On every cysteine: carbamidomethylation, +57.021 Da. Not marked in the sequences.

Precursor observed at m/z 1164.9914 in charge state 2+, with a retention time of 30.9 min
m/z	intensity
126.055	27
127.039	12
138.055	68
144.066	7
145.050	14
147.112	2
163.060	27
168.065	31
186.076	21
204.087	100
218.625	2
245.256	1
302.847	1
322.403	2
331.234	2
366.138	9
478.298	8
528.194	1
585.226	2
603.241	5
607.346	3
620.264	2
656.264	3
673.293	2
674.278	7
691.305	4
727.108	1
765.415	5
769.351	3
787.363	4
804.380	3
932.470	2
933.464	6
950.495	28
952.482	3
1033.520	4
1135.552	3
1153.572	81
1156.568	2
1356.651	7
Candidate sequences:
1. AN[Glycan:HexNAc2Hex6]GTEFAIK: 90%
Chemical formula: C94H153N13O54
Monoisotopic mass: 2327.9626 Da
Mass error: +2.4 ppm
Intensity explained: 78%
Backbone bonds with an ion: 6 of 8
Order not shown by the fragments: A1-N2, G3-T4
Peak annotations: y1 = 147.112; y3 = 331.234; y4 = 478.298; y5 = 607.346; y7 = 765.415; b6 = 620.264; b7 = 691.305; b8 = 804.380; b6-17 = 603.241; b7-18 = 673.293; b7-17 = 674.278; b8-17 = 787.363; oxonium HexNAc fragment = 138.055; oxonium HexNAc fragment = 144.066; oxonium HexNAc-2H2O = 168.065; oxonium HexNAc-H2O = 186.076; oxonium HexNAc = 204.087; oxonium HexHexNAc = 366.138; oxonium Hex2HexNAc = 528.194; Y0 = 950.495; Y1 = 1153.572; Y2 = 1356.651

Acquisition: Sample details: material: conidial surface peptides (trypsin shaving); medium: potato dextrose agar. Proteolysis: trypsin. Acquisition was done on Q Exactive HF.